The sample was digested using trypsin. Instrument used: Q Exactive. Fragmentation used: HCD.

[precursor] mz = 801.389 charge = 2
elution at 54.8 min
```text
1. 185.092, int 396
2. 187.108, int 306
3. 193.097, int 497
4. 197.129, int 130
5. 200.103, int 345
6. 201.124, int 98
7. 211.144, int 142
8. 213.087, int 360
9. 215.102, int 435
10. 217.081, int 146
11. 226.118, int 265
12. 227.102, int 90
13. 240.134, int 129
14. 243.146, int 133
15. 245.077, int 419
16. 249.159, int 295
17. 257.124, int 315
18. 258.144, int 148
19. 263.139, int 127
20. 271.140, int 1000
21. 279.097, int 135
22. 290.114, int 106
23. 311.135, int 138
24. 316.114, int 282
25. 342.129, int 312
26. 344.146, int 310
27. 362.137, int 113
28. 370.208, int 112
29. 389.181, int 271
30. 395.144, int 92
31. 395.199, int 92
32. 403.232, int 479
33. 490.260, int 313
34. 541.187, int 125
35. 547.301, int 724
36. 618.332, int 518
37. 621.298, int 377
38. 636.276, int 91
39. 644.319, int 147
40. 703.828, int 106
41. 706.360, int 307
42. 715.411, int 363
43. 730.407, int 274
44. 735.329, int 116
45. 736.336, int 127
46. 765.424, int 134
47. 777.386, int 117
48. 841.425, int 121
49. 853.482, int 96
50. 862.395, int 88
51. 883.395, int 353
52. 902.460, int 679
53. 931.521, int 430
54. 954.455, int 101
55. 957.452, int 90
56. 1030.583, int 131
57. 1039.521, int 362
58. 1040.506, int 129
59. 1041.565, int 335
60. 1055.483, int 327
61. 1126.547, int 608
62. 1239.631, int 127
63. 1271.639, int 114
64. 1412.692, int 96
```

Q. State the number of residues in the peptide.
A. A total of 15 residues.

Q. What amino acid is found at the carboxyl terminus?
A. Lysine [K].

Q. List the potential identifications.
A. GNVYITAFDMSGAQK, very strong

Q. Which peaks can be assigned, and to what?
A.
a(3): 243.146
GAQ internal: 257.124
y(2)-17: 258.144
b(3): 271.140
y(4): 403.232
y(5): 490.260
y(6): 621.298
y(7): 736.336
y(8): 883.395
y(10): 1055.483
y(13)-18: 1412.692
Likely also present: VDEAQAVYDTALSHGDVVEVER (3+), giving b(2) 215.102, b(3) 344.146, y(6) 730.407, y(8) 902.460, y(9) 1039.521, y(10) 1126.547, y(11) 1239.631